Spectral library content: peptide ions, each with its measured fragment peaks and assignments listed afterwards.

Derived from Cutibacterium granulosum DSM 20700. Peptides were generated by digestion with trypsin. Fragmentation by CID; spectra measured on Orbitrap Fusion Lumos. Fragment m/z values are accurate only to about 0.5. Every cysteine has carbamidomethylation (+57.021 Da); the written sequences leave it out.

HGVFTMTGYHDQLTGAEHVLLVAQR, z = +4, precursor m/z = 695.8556
276.16 ... 9 [b3-18]
294.22 ... 8 [b3]
374.22 ... 18 [y3]
468.49 ... 12 [y8^2+]
473.32 ... 39 [y4]
474.32 ... 7 [y4 isotope]
566.24 ... 14 [b10^2+]
586.36 ... 66 [y5]
587.40 ... 27 [y5 isotope]
596.55 ... 17 [y16^3+]
597.48 ... 8
603.68 ... 9
647.45 ... 9 [y12^2+]
652.54 ... 11
661.90 ... 39 [b18^3+]
662.51 ... 18
678.38 ... 7
687.45 ... 11
699.51 ... 100 [y6]
700.45 ... 39 [y6 isotope]
701.77 ... 8
732.87 ... 16
744.82 ... 10 [b13^2+]
759.63 ... 8
768.22 ... 11 [y14^2+]
770.37 ... 8 [b21^3+]
774.60 ... 7 [b7]
798.67 ... 35 [y7]
799.60 ... 18 [y7 isotope]
800.70 ... 8
830.09 ... 18 [y22^3+]
832.62 ... 8
859.07 ... 8 [b16^2+]
881.97 ... 15 [y24^3+]
894.18 ... 8 [y16^2+]
914.83 ... 8
923.77 ... 40 [b17^2+]
924.51 ... 12
975.43 ... 7 [y17^2+]
994.53 ... 12 [b9]
P(correct): 99%